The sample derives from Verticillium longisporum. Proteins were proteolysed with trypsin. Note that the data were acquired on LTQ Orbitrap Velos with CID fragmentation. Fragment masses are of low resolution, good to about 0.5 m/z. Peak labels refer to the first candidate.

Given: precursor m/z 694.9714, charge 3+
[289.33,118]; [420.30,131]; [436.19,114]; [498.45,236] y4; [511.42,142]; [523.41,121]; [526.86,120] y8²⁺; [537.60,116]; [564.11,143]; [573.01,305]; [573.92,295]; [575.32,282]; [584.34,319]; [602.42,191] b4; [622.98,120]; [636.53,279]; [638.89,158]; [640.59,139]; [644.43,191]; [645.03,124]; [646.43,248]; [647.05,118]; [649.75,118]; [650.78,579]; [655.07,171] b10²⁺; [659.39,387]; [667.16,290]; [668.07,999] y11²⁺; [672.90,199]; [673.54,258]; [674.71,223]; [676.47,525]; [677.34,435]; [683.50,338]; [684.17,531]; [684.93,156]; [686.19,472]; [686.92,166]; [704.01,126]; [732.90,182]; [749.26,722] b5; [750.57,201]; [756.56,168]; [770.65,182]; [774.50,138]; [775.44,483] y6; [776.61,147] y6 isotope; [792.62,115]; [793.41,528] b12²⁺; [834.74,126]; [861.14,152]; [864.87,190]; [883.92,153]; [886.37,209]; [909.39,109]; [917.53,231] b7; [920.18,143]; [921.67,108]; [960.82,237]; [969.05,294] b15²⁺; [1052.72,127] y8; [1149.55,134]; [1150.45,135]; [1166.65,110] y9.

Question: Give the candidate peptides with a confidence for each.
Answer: HYWDFPANNYNYSYTK
Confidence: confident

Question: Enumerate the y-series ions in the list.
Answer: y4, y6, y8, y9 and y11.

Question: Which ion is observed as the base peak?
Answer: It is y11²⁺ at m/z 668.07: the last 11 residues (PANNYNYSYTK), charge 2+.

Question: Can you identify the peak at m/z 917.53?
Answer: That peak, m/z 917.53, is b7: the first 7 residues (HYWDFPA), charge 1+.

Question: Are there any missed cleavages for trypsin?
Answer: Zero.